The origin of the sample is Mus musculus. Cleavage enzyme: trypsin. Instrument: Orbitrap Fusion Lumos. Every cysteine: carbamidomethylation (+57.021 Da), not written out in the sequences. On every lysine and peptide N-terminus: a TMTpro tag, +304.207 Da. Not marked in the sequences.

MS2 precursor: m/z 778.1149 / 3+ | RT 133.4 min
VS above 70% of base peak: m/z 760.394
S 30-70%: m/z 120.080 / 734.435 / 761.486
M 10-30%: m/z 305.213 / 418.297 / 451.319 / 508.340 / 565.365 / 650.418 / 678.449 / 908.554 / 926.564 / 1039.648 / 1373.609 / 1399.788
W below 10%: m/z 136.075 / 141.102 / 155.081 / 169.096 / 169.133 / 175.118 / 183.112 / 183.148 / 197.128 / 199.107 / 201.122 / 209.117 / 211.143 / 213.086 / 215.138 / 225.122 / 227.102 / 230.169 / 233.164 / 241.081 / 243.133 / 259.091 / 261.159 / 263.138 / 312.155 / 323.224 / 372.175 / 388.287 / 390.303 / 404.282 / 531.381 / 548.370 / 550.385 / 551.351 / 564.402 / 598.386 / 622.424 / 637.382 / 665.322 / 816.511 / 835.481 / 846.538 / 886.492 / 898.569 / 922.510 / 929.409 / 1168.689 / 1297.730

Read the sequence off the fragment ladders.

A precursor at m/z 778.1149 with charge 3+ means a neutral mass of 2331.323 Da.

The y-ion series, read from the C-terminus, with a start of 19.018 (water plus a proton):
y1 451.319: +432.301 = K(+304.21)
y2 508.340: +57.021 = G
y3 637.382: +129.042 = E
y4 734.435: +97.053 = P
y5 835.481: +101.046 = T
y6 922.510: +87.029 = S
End of the y ladder to MH+: 1409.82 = an open gap

b ions read from the N-terminal end; the starting point is a proton (1.007):
b1 418.297: +417.290 = L/I with the terminal +304.21
b2 565.365: +147.068 = F
b3 678.449: +113.084 = L/I
b5 926.564: +248.115 = a gap (could be F + T, in either order)
b6 1039.648: +113.084 = L/I
b7 1168.689: +129.041 = E
b8 1297.730: +129.041 = E

Across the two ladders, b 1297.730 to the complement of y 922.510: 113.10 = L/I

Putting the steps together: LFL[248.115]LEELSTPEGK. This is not a full sequence. Each L may be isoleucine.

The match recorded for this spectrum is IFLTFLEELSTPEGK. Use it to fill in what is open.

Gap 248.115 -> TF (248.116)
Whole peptide: calculated 2331.322 Da, measured 2331.323.

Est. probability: 0.99
Interpreted peaks: 120.080: imm. F, 183.112: internal LS-H2O, 197.128: internal LT-H2O, 199.107: internal TP, 201.122: internal LS, 215.138: internal LT, 225.122: internal LE-H2O, 227.102: internal PE, 233.164: internal FL-CO, 241.081: internal EE-H2O, 243.133: internal LE, 259.091: internal EE, 261.159: internal FL, 305.213: tag ion, 372.175: internal LEE, 390.303: a1, 418.297: b1, 451.319: y1, 508.340: y2, 565.365: b2, 637.382: y3, 678.449: b3, 734.435: y4, 761.486: b4-H2O, 835.481: y5, 898.569: a5, 908.554: b5-H2O, 922.510: y6, 926.564: b5, 1039.648: b6, 1168.689: b7, 1297.730: b8